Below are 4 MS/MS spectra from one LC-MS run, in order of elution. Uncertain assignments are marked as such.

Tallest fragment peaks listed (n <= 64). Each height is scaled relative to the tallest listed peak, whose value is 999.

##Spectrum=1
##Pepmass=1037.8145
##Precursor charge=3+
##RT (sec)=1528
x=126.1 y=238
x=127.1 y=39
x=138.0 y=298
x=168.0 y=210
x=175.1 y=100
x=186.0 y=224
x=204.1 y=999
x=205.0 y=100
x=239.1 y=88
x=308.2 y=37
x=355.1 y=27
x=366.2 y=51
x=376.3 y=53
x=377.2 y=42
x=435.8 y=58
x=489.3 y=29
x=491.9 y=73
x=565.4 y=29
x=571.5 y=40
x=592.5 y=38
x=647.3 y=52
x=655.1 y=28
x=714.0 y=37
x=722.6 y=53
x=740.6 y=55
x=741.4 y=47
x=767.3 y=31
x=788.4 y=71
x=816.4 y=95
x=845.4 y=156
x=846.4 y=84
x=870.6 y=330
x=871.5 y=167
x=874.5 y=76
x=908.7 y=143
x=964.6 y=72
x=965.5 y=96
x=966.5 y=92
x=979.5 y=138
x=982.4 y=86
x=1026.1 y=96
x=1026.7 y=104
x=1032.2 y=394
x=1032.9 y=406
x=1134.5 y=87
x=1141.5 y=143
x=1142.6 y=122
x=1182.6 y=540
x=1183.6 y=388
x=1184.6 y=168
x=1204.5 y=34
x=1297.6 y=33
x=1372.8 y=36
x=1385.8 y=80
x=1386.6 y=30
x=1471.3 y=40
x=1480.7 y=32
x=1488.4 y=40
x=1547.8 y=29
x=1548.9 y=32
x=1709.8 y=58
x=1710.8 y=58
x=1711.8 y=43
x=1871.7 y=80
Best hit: no reliable match

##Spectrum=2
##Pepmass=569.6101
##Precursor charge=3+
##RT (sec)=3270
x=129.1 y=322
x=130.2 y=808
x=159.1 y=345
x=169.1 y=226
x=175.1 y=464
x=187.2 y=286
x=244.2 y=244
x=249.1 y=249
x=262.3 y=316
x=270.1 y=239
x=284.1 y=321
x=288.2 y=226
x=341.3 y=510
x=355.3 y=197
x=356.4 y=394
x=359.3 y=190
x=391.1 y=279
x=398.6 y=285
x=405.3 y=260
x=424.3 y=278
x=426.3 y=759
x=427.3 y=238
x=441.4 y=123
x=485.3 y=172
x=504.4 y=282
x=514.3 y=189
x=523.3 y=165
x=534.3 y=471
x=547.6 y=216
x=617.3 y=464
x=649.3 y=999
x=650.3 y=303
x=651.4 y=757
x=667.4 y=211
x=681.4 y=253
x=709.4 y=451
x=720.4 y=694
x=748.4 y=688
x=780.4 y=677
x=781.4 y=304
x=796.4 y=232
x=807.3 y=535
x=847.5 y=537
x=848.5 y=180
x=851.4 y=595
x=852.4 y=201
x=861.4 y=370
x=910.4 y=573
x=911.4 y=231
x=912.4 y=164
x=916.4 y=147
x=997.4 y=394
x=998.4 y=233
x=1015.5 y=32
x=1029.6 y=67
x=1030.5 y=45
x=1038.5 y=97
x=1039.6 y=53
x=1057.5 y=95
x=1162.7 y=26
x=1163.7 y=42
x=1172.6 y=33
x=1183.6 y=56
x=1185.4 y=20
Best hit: VRGLPWSCSADEVMR selected as M+1
Match confidence: strong, 90%
Fragment matches:
imm(W): 159.1
y1: 175.1
b5^2+: 262.3
y2-H2O: 288.2
b6^2+: 355.3
b7^2+: 398.6
y3: 405.3
b4: 426.3
b4 isotope: 427.3
b8-H2O^2+: 441.4
b5: 523.3
y4: 534.3
y5: 649.3
y5 isotope: 650.3
b12^2+: 651.4
a6: 681.4
b6: 709.4
y6: 720.4
b7: 796.4
y7: 807.3
y8: 910.4
y8 isotope: 911.4
y9: 997.4
y9 isotope: 998.4
a10: 1029.6
b10: 1057.5
b11: 1172.6
y10: 1183.6

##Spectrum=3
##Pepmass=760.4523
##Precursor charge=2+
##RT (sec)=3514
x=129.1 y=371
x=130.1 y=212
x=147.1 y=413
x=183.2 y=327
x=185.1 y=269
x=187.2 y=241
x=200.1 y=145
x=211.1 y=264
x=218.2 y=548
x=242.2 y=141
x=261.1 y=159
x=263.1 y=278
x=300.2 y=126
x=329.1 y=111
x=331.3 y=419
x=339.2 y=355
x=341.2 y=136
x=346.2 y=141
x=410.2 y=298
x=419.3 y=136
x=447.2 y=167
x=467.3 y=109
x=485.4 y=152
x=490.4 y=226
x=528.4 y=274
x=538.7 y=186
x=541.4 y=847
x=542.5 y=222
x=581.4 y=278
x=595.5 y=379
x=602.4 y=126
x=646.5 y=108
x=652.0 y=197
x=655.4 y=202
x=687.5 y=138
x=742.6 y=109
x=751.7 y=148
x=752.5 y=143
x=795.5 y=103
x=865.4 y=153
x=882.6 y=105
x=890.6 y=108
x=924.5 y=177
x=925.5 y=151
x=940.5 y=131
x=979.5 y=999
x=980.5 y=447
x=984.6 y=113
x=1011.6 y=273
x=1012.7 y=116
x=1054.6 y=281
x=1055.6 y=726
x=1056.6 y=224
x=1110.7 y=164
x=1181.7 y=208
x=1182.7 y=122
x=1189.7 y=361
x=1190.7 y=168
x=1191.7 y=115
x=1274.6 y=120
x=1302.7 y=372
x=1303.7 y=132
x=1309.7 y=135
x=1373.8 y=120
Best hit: PLQAVAQRDPIIAK
Match confidence: very strong, 99%
PTMs: none
Formula: C68H118N20O19
Calculated mass: 1518.8882 Da
Share of listed intensity explained: 61%
Order taken from the database: P1-L2, Q7-D9, P10-I11
Fragment matches:
y1-H2O: 129.1
y1: 147.1
a2: 183.2
y2-H2O: 200.1
b2: 211.1
y2: 218.2
y3: 331.3
b3: 339.2
b4: 410.2
b9^2+: 490.4
y5: 541.4
y5 isotope: 542.5
b11^2+: 595.5
b12^2+: 652.0
y12^2+: 655.4
b13^2+: 687.5
precursor-H2O^2+: 751.7
y8: 940.5
b9: 979.5
b9 isotope: 980.5
y9: 1011.6
y9 isotope: 1012.7
y10: 1110.7
y11: 1181.7
y11 isotope: 1182.7
b11: 1189.7
b11 isotope: 1190.7
b12: 1302.7
b12 isotope: 1303.7
y12: 1309.7
b13: 1373.8

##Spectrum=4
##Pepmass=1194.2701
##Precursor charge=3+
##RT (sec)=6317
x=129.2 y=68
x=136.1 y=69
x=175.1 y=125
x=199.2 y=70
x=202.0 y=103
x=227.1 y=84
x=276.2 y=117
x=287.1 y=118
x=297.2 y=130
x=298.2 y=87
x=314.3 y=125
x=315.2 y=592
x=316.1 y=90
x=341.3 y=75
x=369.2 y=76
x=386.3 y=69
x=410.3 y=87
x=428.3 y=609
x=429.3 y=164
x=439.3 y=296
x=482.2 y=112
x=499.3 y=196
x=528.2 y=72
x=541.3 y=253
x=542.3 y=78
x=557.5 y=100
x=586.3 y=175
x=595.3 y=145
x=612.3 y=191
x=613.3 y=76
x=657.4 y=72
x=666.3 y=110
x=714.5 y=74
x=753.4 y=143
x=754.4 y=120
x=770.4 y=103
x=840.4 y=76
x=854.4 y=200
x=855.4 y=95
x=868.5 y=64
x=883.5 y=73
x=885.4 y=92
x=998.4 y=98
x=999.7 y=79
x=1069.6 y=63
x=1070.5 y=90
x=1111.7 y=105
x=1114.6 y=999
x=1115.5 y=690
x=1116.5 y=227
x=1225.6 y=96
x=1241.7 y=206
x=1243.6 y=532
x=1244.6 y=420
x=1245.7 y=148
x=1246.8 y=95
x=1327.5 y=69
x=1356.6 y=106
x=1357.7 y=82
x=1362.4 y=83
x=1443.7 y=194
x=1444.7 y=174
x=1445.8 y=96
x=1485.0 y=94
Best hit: NSLLIAPMPTASTAQILGNNESIEPYTSNIYTR selected as M+1
Match confidence: very weak, 35%
Other possibilities: NSLLIAPMPTASTAQILGN(+0.98)NESIEPYTSNIYTR, very weak, 20%; NSLLIAPMPTASTAQILGNN(+0.98)ESIEPYTSNIYTR, very weak, 15%; NSLLIAPMPTASTAQ(+0.98)ILGNNESIEPYTSNIYTR, very weak, 10%; something else, very weak, 20%
Fragment matches (top candidate):
imm(Y): 136.1
y1: 175.1
b2: 202.0
y2: 276.2
a3: 287.1
b3-H2O: 297.2
b3: 315.2
b4-H2O: 410.3
b4: 428.3
b4 isotope: 429.3
y3: 439.3
b5: 541.3
b5 isotope: 542.3
b6: 612.3
b6 isotope: 613.3
y5: 666.3
y6: 753.4
b8: 840.4
y7: 854.4
y7 isotope: 855.4
y9: 1114.6
y9 isotope: 1115.5
y10-H2O: 1225.6
y10: 1243.6
y10 isotope: 1244.6
y11: 1356.6
y11 isotope: 1357.7
y12: 1443.7
y12 isotope: 1444.7
y27^2+: 1485.0

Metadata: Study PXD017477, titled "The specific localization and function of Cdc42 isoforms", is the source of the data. organism=Homo sapiens. The sample: strain: HEK; material: cell lysate; extract: GFP-Trap immunoprecipitation, on-bead trypsin/LysC digest; time: 2 days after transfection. Cleaved with trypsin. Fragment spectra were generated by HCD and measured on Orbitrap Fusion. The fragment scans are low resolution (about ±0.5 m/z).